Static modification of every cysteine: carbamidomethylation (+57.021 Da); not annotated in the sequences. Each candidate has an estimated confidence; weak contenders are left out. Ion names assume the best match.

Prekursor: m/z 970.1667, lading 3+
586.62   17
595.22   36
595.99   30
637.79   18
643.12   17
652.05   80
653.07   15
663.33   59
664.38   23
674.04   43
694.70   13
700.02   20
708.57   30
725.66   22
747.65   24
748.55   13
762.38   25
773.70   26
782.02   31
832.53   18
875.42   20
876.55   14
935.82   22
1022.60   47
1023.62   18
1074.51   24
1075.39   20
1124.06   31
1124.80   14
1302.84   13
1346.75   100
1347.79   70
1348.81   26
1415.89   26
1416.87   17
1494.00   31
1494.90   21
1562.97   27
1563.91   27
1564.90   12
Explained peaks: 663.33: y6+, 762.38: y7+, 875.42: y8+, 1022.60: y9+, 1346.75: y12+, 674.04: y12++, 1494.00: y13+, 747.65: y13++, 832.53: b7+, 595.22: b10++, 1302.84: b11+, 652.05: b11++, 1415.89: b12+, 708.57: b12++, 1562.97: b13+, 782.02: b13++, 1074.51: b18++, 1124.06: b19++, 664.38: y6+ 13C, 876.55: y8+ 13C, 1023.62: y9+ 13C, 1347.79: y12+ 13C, 1416.87: b12+ 13C, 1494.90: y13+ 13C, 1563.91: b13+ 13C
Peptide: PLQDHQINENILFPNIFLVGTDNEK
Probability: 90%
PTMs: none; Chemical formula: C131H202N34O41; Theoretical neutral mass: 2907.4767 Da; Precursor mass error: +0.5 ppm; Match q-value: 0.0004; Taxon: Mesomycoplasma hyopneumoniae; Neutral mass: 2907.478 Da; Order taken from the database: P1-I7, N8-N10, P14-I16, G20-K25

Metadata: The study's record names Mesomycoplasma hyopneumoniae 232 and Mycoplasma feriruminatoris. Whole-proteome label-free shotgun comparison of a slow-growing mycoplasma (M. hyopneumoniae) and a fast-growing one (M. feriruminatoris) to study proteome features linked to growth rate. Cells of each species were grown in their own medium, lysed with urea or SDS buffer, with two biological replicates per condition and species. Conditions of this sample: strain: 232; material: cells; medium: Hayflick medium without glucose with 0.5% sodium pyruvate; time: 48 h growth. Enzyme: trypsin. The spectra come from LTQ Orbitrap Velos, and fragmentation was by CID. Fragments were measured at unit resolution, so match them within 0.5 m/z.